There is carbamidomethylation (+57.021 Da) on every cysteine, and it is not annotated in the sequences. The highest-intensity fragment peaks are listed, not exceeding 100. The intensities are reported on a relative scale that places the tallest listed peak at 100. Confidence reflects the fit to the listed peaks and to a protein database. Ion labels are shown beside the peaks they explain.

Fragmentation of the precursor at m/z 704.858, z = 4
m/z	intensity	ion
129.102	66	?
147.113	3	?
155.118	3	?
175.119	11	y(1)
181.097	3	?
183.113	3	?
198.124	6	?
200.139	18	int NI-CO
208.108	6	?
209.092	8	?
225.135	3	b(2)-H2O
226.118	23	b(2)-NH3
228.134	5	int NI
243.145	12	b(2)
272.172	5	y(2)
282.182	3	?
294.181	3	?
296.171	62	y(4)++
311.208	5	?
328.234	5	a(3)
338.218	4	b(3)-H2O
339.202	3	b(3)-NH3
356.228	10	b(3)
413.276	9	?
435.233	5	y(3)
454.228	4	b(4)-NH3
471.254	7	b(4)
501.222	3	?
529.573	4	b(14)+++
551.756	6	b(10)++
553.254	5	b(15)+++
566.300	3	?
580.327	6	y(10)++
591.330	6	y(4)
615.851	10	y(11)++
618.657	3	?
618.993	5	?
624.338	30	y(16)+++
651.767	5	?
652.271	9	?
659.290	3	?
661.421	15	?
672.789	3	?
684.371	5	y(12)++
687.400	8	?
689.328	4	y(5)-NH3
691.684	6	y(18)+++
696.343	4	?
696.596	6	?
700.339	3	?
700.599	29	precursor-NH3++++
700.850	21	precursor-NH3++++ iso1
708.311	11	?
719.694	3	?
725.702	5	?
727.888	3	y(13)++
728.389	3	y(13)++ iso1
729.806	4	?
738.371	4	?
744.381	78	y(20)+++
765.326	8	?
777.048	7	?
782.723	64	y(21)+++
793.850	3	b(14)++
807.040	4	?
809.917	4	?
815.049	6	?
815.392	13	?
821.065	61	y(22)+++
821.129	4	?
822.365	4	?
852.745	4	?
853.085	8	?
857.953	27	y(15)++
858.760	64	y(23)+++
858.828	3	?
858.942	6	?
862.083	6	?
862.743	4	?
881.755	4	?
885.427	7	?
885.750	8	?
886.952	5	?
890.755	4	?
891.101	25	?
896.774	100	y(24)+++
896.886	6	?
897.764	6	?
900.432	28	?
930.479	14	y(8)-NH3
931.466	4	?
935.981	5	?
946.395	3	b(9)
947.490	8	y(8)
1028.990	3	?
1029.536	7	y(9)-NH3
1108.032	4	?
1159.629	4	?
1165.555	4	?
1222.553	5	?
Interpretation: KNIDDGTSDRPYSHALVAGIDRYPR
Estimated probability: 99%
Molecular formula: C121H190N38O40
Explained intensity: 64%
Source protein: Large ribosomal subunit protein eL27 (RPL27, P61353)
Species: Homo sapiens

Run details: The analysed material came from Homo sapiens. Peptide fragmentation: HCD.